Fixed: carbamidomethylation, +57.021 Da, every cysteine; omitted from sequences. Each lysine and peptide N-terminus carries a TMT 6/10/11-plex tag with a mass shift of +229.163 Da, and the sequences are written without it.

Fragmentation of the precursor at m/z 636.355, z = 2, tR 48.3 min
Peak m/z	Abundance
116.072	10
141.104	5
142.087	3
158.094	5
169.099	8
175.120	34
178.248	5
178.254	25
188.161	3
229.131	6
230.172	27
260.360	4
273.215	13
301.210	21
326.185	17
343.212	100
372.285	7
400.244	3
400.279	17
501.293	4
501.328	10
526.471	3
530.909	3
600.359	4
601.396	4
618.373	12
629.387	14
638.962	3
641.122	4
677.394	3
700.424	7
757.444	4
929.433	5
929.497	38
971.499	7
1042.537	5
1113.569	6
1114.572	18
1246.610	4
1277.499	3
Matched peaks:
- y(1)+ +R, 175.120
- y(3)+ +PA, 343.212
- y(10)+, 971.499
- b(1)+ +A, 301.210
- b(2)+ +V, 400.279
- b(3)+ +T, 501.328
- b(4)+ +Q, 629.387
- b(5)+ +A, 700.424
- b(6)+ +G, 757.444
- b(8)+ +GD, 929.497
- y(1)-NH3+, 158.094
- y(2)-NH3+, 229.131
- y(3)-NH3+, 326.185
- a(1)+, 273.215
- a(2)+, 372.285
- a(4)+, 601.396
- int PA-CO, 141.104
- int PA, 169.099
- intact tag, 230.172
Suggested sequence: AVTQAGGDPAR
Chance of being right: 99%
Modified residues: only the fixed ones | Formula: C50[13C]4H91N16[15N]O18 | Calculated mass: 1270.6833 Da | Intensity explained: 72% | Bond coverage: 8 of 10 | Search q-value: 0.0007 | Order taken from the database: G7-D8, P9-A10

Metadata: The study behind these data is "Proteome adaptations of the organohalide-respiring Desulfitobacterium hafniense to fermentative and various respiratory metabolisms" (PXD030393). Origin (species): Desulfitobacterium hafniense DCB-2. Experimental condition: strain: DCB-2; material: cells; extract: OFF-Gel peptide fraction; fraction: 06. Digestion was done with trypsin. For these measurements the instrument was Orbitrap Fusion Lumos and fragmentation was done by HCD.